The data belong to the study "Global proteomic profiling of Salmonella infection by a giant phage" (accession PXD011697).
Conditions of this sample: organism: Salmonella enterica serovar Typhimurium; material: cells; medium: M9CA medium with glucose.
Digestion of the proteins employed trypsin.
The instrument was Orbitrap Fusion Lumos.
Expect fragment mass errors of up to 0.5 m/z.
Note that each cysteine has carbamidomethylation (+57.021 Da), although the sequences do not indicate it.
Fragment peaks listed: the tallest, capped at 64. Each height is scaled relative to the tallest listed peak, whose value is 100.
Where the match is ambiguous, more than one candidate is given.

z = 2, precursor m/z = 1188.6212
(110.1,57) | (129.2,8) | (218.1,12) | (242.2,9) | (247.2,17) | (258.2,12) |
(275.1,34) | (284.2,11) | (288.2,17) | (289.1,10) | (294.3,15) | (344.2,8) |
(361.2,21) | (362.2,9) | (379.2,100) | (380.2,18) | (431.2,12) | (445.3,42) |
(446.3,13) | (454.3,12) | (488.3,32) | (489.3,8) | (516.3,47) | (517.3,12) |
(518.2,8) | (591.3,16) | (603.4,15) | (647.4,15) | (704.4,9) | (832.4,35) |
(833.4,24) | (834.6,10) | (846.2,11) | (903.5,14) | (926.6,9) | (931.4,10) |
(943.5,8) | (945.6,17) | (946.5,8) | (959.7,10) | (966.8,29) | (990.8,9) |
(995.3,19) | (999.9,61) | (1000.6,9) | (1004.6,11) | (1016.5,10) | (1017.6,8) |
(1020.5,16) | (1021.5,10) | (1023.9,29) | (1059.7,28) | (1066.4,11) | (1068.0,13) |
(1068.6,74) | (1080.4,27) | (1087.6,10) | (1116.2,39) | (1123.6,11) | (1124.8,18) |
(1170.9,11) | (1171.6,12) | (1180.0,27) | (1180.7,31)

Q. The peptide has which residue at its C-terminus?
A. K (lysine).

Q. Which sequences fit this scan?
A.
- IQHHSNDIAALRPYLSDNLAK (prob. 99%)

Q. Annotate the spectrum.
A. imm H = 110.1 | y1-H2O = 129.2 | y2 = 218.1 | b2 = 242.2 | b3-H2O = 361.2 | b3 = 379.2 | b3 iso1 = 380.2 | y4 = 445.3 | y4 iso1 = 446.3 | a4 = 488.3 | b4 = 516.3 | b4 iso1 = 517.3 | b5 = 603.4 | y6 = 647.4 | b7 = 832.4 | b7 iso1 = 833.4 | b8 = 945.6 | b8 iso1 = 946.5 | y18 2+ = 999.9 | b9 = 1016.5 | y9 = 1020.5 | y9 iso1 = 1021.5 | b10 = 1087.6